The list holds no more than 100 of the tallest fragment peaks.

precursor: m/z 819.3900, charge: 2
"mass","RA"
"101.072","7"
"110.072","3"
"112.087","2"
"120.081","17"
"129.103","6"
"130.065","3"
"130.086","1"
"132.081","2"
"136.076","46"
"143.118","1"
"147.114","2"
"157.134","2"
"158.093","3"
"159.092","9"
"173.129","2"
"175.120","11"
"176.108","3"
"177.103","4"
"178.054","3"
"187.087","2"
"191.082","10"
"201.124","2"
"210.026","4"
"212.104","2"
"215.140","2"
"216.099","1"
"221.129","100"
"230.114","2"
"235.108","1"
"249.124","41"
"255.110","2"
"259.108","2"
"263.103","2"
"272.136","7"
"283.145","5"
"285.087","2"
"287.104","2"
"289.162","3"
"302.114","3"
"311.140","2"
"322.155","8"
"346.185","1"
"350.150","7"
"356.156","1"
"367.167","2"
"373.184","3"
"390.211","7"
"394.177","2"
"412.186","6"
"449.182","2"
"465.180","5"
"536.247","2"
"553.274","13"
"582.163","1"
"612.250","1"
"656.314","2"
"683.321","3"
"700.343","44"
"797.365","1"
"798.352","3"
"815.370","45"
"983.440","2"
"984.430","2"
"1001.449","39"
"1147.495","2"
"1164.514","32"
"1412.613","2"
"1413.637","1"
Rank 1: PKTFYWDFYTNR
Conf.: 85%
Alternatives: KPTFYWDFYTNR, 15%
Modifications: none
Molecular formula: C80H104N18O20
Mass error: -1.2 ppm
Bond coverage: 8 of 11
Organism: Homo sapiens
Neutral mass: 1636.765 Da
Order taken from the database: P1-F4
Ion assignments for the leading candidate:
* 112.087 = R-NH3 immonium
* 120.081 = F immonium
* 136.076 = Y immonium
* 158.093 = y1-NH3
* 159.092 = W immonium
* 175.120 = y1
* 216.099 = internal TN
* 221.129 = internal TF-CO
* 235.108 = internal DF-CO
* 249.124 = internal TF
* 263.103 = internal DF
* 272.136 = y2-NH3
* 283.145 = internal FY-CO
* 289.162 = y2
* 302.114 = internal WD
* 311.140 = internal FY
* 322.155 = internal YW-CO
* 350.150 = internal YW
* 373.184 = y3-NH3
* 390.211 = y3
* 394.177 = internal TFY-H2O
* 412.186 = internal TFY
* 449.182 = internal WDF
* 465.180 = internal YWD
* 536.247 = y4-NH3
* 553.274 = y4
* 612.250 = internal FYWD
* 683.321 = y5-NH3
* 700.343 = y5
* 797.365 = y6-H2O
* 815.370 = y6
* 983.440 = y7-H2O
* 984.430 = y7-NH3
* 1001.449 = y7
* 1147.495 = y8-NH3
* 1164.514 = y8

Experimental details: The analysed material came from Homo sapiens. Recorded for this sample: material: ejaculated spermatozoa. Dissociation method: HCD.